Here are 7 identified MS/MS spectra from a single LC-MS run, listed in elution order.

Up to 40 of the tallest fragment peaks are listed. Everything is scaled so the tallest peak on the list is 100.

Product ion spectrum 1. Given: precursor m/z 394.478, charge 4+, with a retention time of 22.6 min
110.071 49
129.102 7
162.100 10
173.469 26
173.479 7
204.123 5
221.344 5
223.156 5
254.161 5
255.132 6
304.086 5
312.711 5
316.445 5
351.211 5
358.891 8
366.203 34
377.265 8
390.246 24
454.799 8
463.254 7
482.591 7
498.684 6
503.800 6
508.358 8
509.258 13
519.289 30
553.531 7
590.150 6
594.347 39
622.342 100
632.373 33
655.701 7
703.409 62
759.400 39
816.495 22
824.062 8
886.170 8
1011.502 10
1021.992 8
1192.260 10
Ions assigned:
390.246	y3 +KRS
519.289	y4 +E
632.373	y5 +I
703.409	y6 +A
816.495	y7 +I
509.258	b5
255.132	b5++
622.342	b6 +L
759.400	b7 +H
594.347	a6
110.071	imm(H)
Candidates:
  RGHSALHIAIEKRS (confidence 99%)
Monoisotopic mass: 1573.8801 Da
Cleavages seen: 7 of 13

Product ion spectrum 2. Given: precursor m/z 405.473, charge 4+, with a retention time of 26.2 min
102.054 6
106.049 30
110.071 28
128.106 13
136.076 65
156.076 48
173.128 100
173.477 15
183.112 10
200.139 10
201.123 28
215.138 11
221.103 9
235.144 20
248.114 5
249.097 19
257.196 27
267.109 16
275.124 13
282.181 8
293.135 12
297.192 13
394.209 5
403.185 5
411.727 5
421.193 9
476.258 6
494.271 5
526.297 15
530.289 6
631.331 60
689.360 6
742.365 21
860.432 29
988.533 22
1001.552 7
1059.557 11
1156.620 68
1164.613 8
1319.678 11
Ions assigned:
156.076	y1 +H
293.135	y2 +H
421.193	y3 +Q
631.331	y5 +PL
860.432	y7 +TQ
1059.557	y9 +AK
530.289	y9++
1156.620	y10 +P
1319.678	y11 +Y
201.123	b2 +VT
988.533	b9
275.124	y2-H2O
403.185	y3-H2O
742.365	y6-NH3
183.112	b2-H2O
282.181	b3-H2O
173.128	a2
200.139	int AK
297.192	int PAK
476.258	int PLQH
526.297	int PAKTQ
110.071	imm(H)
136.076	imm(Y)
Candidates:
  VTVYPAKTQPLQHH (confidence 99%)
Monoisotopic mass: 1617.8627 Da
Cleavages seen: 9 of 13

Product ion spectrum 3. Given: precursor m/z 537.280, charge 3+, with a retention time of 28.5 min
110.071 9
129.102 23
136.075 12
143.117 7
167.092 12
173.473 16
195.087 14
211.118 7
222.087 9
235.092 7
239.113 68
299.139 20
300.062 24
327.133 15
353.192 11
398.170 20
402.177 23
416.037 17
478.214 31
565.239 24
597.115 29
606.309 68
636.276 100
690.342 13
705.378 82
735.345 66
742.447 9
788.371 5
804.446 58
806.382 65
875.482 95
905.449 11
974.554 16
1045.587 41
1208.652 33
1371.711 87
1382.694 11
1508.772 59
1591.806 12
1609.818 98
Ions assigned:
235.092	y2 +TD
478.214	y4 +KD
606.309	y5 +K
705.378	y6 +V
353.192	y6++
804.446	y7 +V
875.482	y8 +A
974.554	y9 +V
1045.587	y10 +A
1208.652	y11 +Y
1371.711	y12 +Y
1508.772	y13 +H
239.113	b2 +TH
402.177	b3 +Y
565.239	b4 +Y
636.276	b5 +A
735.345	b6 +V
806.382	b7 +A
905.449	b8 +V
788.371	b7-H2O
211.118	a2
1609.818	precursor
299.139	int YY-CO
327.133	int YY
398.170	int YYA
110.071	imm(H)
136.075	imm(Y)
Candidates:
  THYYAVAVVKKDTD (confidence 99%)
Monoisotopic mass: 1608.8148 Da
Cleavages seen: 11 of 13

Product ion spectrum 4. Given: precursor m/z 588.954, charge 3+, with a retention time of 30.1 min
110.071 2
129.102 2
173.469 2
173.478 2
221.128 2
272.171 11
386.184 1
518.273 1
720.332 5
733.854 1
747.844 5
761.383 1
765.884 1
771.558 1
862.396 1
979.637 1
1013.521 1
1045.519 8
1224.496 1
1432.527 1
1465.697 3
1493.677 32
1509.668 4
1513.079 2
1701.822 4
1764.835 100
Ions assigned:
272.171	y2 +PR
1045.519	y9
1509.668	y13
518.273	b4
720.332	b6 +SD
862.396	b8 +AA
1493.677	b13
1764.835	precursor
Candidates:
  VRFDSDAASQRMEPR (confidence 90%)
Monoisotopic mass: 1763.8373 Da
Cleavages seen: 5 of 14

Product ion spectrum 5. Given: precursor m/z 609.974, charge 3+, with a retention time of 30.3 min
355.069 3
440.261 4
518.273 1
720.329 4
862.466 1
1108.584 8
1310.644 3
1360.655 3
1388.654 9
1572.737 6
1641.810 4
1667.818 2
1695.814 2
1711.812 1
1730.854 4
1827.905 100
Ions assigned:
440.261	y4
1108.584	y11
1310.644	y13 +SD
1572.737	y15 +FD
518.273	b4
720.329	b6 +SD
1388.654	b13
1641.810	b15 +PR
1711.812	y16-NH3
1695.814	b16-NH3
1360.655	a13
1827.905	precursor
Candidates:
  VRFDSDAASPRGEPRAP (confidence 90%)
Monoisotopic mass: 1826.9024 Da
Cleavages seen: 5 of 16

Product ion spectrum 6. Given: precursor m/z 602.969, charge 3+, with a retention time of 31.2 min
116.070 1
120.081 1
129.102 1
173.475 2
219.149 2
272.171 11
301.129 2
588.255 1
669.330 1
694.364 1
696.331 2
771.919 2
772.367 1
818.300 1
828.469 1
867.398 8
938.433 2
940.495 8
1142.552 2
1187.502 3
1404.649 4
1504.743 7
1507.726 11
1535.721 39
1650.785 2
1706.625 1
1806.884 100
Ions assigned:
272.171	y2 +PR
940.495	y9
1142.552	y11 +SD
1404.649	y13 +FD
867.398	b7
938.433	b8 +A
1535.721	b14
694.364	y6-NH3
772.367	y14-NH3++
219.149	a2
1507.726	a14
1806.884	precursor
120.081	imm(F)
Candidates:
  FVRFDSDAASPRGEPR (confidence 90%)
Monoisotopic mass: 1805.8809 Da
Cleavages seen: 5 of 15

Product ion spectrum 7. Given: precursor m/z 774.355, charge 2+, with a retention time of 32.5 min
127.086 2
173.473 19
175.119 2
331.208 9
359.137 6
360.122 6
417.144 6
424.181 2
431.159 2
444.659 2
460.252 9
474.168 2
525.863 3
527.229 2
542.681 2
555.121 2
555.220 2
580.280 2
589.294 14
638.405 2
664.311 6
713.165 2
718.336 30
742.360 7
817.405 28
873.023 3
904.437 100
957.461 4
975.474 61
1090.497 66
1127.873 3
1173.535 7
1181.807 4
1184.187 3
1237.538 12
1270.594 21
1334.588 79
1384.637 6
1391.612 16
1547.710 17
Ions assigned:
175.119	y1 +R
331.208	y3 +GV
460.252	y4 +E
589.294	y5 +E
718.336	y6 +E
817.405	y7 +V
904.437	y8 +S
975.474	y9 +A
1090.497	y10 +D
1237.538	y11 +M(ox)
1334.588	y12 +P
1391.612	y13 +G
957.461	y9-H2O
1173.535	y11-CH4SO
1270.594	y12-CH4SO
1384.637	y14-CH4SO
555.220	b6-H2O
742.360	precursor-CH4SO++
1547.710	precursor
359.137	int GGPM(ox)
360.122	int PM(ox)D
417.144	int GPM(ox)D
431.159	int PM(ox)DA
Candidates:
  VGGPM(ox)DASVEEEGVR (confidence 99%)
Monoisotopic mass: 1546.6933 Da
Cleavages seen: 12 of 14

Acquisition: Sampled organism(s): Homo sapiens. Recorded for this sample: material: B lymphoblastoid cells (EBV-transformed), HLA-DQ8 immunopurified peptides; extract: anti-HLA-DQ immunoaffinity, acid elution. No enzymatic digestion preceded the measurement of these peptides. Data were collected on Orbitrap Fusion.